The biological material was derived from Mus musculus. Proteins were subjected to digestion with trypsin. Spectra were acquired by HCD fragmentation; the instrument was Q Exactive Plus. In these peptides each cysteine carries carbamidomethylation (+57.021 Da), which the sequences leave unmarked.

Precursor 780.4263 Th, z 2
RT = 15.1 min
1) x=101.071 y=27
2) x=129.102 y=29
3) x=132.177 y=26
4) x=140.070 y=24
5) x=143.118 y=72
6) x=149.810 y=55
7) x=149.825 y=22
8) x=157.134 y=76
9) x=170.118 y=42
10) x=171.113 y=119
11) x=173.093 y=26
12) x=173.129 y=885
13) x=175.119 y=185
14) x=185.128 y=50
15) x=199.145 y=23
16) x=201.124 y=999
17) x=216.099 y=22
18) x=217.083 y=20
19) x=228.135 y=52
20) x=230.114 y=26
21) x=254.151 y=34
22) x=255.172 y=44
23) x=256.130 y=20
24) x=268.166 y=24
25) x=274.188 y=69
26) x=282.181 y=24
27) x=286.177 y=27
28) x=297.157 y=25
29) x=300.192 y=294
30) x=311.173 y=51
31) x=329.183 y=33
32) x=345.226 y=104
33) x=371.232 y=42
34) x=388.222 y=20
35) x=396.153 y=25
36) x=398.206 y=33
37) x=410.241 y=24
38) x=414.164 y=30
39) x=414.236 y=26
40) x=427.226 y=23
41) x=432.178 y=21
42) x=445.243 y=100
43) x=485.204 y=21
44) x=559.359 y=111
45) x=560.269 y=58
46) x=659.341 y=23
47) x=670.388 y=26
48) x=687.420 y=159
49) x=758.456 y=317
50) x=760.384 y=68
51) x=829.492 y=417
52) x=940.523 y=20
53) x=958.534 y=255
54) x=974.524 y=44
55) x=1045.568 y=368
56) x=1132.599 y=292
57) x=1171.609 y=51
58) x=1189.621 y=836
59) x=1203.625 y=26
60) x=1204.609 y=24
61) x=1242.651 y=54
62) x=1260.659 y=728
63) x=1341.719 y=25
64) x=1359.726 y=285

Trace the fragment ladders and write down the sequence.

A neutral mass of 1558.838 Da follows from the precursor at m/z 780.4263 with charge 2+.

From a start of water plus a proton (19.018), the y ions read from the C-terminal end:
y1 175.119: +156.101 = R
y2 274.188: +99.069 = V
y3 345.226: +71.038 = A
y(n) 559.359: +214.133 = tentatively L/I + T, order unknown
y(n) 687.420: +128.061 = Q
y(n) 758.456: +71.036 = A
y(n) 829.492: +71.036 = A
y(n) 958.534: +129.042 = E
y(n) 1045.568: +87.034 = S
y(n) 1132.599: +87.031 = S
y(n) 1189.621: +57.022 = G
y(n) 1260.659: +71.038 = A
y(n) 1359.726: +99.067 = V
From the last y ion to the intact peptide (MH+): 200.12 = tentatively L/I + S, or T + V, order unknown

b ladder (N-terminus first), start = proton (1.007):
b2 201.124: +200.117 = tentatively L/I + S, or T + V, order unknown
b3 300.192: +99.068 = V
b4 371.232: +71.040 = A

Combined: <200.117>VAGSSEAAQ<214.133>AVR. These steps give only the mass of each gap.

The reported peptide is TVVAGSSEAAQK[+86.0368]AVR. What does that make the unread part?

The gap of 200.117 is TV, calculated 200.116.
The gap of 214.133 is K[+86.0368], calculated 214.132.
The peptide's calculated mass is 1558.831 Da.

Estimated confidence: 90%
Peak identities: 175.119 is y1, 274.188 is y2, 345.226 is y3, 559.359 is y4, 687.420 is y5, 758.456 is y6, 829.492 is y7, 958.534 is y8, 1045.568 is y9, 1132.599 is y10, 1189.621 is y11, 1260.659 is y12, 1359.726 is y13, 201.124 is b2, 300.192 is b3, 371.232 is b4, 670.388 is y5-NH3, 940.523 is y8-H2O, 1171.609 is y11-H2O, 1242.651 is y12-H2O, 1341.719 is y13-H2O, 282.181 is b3-H2O, 410.241 is b5-H2O, 173.129 is a2, 143.118 is internal-VA-CO, 171.113 is internal-VA, 199.145 is internal-VV, 216.099 is internal-AGS, 217.083 is internal-SE, 228.135 is internal-VAG, 286.177 is internal-K[+86.0368]A, 414.236 is internal-AQK[+86.0368], 101.071 is immonium Q